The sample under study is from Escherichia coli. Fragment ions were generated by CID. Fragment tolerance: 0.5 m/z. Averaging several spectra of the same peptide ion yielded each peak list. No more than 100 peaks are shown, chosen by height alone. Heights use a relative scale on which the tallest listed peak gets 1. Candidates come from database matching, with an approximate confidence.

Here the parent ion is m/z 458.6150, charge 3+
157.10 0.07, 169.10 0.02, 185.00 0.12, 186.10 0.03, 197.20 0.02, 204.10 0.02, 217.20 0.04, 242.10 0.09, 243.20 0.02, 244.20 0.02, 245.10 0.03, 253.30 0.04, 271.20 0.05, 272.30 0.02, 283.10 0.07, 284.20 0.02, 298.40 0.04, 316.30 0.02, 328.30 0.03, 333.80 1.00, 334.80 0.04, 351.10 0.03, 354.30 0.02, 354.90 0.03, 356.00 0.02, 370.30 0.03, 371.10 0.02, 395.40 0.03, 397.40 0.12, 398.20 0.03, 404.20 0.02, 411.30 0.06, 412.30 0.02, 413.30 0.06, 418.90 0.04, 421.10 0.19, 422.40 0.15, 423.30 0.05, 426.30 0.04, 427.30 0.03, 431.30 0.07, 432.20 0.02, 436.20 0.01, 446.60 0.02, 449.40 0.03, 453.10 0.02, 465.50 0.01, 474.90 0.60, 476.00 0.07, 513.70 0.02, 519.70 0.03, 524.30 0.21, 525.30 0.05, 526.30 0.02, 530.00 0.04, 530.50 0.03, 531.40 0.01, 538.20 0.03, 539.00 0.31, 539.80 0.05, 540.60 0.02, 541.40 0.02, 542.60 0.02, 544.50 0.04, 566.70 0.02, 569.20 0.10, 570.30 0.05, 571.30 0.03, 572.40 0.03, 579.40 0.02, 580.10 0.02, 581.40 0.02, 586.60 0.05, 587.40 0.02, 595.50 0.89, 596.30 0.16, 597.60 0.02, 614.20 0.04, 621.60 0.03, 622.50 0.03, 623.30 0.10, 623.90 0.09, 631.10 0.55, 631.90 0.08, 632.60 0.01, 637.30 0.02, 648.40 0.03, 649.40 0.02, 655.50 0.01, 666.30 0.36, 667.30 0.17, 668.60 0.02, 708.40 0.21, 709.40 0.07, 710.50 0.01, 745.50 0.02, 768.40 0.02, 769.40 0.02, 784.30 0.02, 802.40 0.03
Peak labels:
a2 157.10
b2 185.00
y2 204.10
y6^2 333.80
y3 351.10
y11^3 or y7^2 397.40
y12^3 421.10
y9^2 474.90
y10^2 539.00
y5 569.20
y5 M+1 570.30
y11^2 595.50
y12^2 631.10
y6 666.30
y6 M+1 667.30
b7 708.40
b7 M+1 709.40
Possible peptides:
1) LAIKPGKPFAFGK | 0.99
Chemical formula: C68H108N16O14 | Share of listed intensity explained: 61% | Cleavages seen: 8 of 12 | Source protein: Molybdopterin molybdenumtransferase (moeA, P12281)